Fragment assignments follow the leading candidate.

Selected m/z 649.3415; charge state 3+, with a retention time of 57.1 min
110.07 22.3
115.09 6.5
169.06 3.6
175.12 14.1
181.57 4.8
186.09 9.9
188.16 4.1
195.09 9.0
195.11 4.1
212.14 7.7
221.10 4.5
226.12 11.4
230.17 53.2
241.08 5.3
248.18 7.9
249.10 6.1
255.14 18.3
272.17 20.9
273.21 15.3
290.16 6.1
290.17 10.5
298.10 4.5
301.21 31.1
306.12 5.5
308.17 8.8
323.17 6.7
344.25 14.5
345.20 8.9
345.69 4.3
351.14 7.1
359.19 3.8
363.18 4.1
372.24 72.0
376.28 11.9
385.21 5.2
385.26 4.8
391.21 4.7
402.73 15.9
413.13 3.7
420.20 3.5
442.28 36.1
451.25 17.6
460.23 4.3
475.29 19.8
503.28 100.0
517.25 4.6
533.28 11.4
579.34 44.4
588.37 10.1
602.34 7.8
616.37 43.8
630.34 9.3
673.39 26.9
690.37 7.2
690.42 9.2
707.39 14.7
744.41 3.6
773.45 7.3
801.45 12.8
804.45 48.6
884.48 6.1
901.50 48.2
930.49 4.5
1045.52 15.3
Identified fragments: immonium H 110.07 | y1 175.12 | internal-GQ 186.09 | internal-HG 195.09 | internal-PP 195.11 | internal-PQ 226.12 | cleaved tag 230.17 | y2-NH3 255.14 | y2 272.17 | a1 273.21 | y5++ 290.17 | b1 301.21 | internal-HGL 308.17 | internal-PPQ 323.17 | a2 344.25 | y6-NH3++ 345.69 | internal-PQH 363.18 | b2 372.24 | y3 385.26 | y7++ 402.73 | internal-PQHG 420.20 | y4 442.28 | y8++ 451.25 | internal-PPQH 460.23 | a3 475.29 | b3 503.28 | internal-PPQHG 517.25 | internal-PQHGL 533.28 | y5 579.34 | a4 588.37 | b4 616.37 | internal-PPQHGL 630.34 | b5 673.39 | y6-NH3 690.37 | y6 707.39 | a6 773.45 | b6 801.45 | y7 804.45 | y8-NH3 884.48 | y8 901.50 | b7 930.49 | b8 1045.52
Proposed peptide: (tmt)-AAMLGQEDPPQHGLPR
Certainty: confident
Modifications: a TMT 6/10/11-plex tag on the N-terminus; Chemical formula: C81[13C]4H137N24[15N]O25S; Calculated monoisotopic mass: 1945.0043 Da; Error: -0.8 ppm; Bonds covered: 15 of 15; From protein: Fatty acid synthase (Fasn, P19096); Protein's organism: Mus musculus; Measured neutral mass: 1945.003 Da; Order taken from the database: none

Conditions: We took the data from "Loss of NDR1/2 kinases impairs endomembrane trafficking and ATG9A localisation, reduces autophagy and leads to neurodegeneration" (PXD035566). Taxonomy: Mus musculus. Sample conditions: strain: C57BL/6J background; material: hippocampus; time: postnatal day 20; extract: total proteome (phospho-enrichment flow-through), high-pH reversed-phase fraction; tmt mix: 5 control and 5 Ndr1/2 double knockout hippocampi; fraction: high-pH fraction 4. Protease for the digest: trypsin. For these measurements the instrument was Orbitrap Eclipse and fragmentation was done by HCD.